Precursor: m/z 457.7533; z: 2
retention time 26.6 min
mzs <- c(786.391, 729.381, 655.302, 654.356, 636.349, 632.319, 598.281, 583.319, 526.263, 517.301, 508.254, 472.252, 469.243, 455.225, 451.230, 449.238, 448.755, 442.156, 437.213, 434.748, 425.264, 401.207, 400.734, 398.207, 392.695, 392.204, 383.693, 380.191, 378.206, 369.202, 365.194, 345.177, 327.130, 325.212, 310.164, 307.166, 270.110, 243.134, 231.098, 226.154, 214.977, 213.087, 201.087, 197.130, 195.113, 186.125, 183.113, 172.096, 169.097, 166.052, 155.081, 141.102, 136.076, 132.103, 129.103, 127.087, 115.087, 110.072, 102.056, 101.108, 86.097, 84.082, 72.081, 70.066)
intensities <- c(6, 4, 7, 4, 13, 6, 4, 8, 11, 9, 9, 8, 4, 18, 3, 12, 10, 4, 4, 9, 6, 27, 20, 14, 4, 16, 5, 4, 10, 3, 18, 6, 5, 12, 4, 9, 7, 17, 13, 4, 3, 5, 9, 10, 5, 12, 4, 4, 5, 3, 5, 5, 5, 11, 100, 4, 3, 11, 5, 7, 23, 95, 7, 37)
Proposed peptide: KGPDGKAEL (99%)
Modified residues: none | Formula: C39H67N11O14 | Monoisotopic mass: 913.4869 Da | Precursor mass error: +5.6 ppm | Backbone bonds with an ion: 8 of 8 | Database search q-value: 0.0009 | Protein's organism: Homo sapiens | Measured neutral mass: 913.492 Da
Peak labels: {"132.103": "y1", "517.301": "y5", "632.319": "y6", "729.381": "y7", "365.194": "y7^2", "786.391": "y8", "186.125": "b2", "398.207": "b4", "455.225": "b5", "583.319": "b6", "654.356": "b7", "392.204": "b8^2", "243.134": "y2-H2O", "169.097": "b2-NH3", "380.191": "b4-H2O", "437.213": "b5-H2O", "636.349": "b7-H2O", "383.693": "b8-NH3^2", "101.108": "a1", "449.238": "p-NH3^2", "270.110": "internal-GPD", "327.130": "internal-GPDG", "469.243": "internal-PDGKA", "598.281": "internal-PDGKAE", "70.066": "imm(P)", "84.082": "imm(K-NH3)", "86.097": "imm(L/I)", "102.056": "imm(E)"}

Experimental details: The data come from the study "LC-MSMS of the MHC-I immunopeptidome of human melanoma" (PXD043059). The sample analysed here came from Homo sapiens. Sample conditions: extract: MHC class I immunoprecipitated peptides. These are peptides measured without any protease digest. Mass spectrometer used: orbitrap.